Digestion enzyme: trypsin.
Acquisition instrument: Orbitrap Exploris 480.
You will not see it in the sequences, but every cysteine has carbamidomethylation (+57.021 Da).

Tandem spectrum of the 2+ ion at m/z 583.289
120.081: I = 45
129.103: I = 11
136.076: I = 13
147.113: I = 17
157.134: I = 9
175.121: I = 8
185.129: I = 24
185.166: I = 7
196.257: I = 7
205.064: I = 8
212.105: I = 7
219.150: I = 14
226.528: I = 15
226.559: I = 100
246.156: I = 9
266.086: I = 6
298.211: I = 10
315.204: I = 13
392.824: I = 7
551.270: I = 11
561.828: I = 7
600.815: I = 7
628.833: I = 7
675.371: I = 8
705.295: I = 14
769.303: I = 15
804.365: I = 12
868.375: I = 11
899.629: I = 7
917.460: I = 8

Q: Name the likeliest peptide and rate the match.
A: LAIVTCM[+15.9949]DAR
How sure: 99%

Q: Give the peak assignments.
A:
a2 157.134
y1 175.121
b2 185.129
y2 246.156
b3 298.211
y6 769.303
y7 868.375
y8-CH4SO 917.460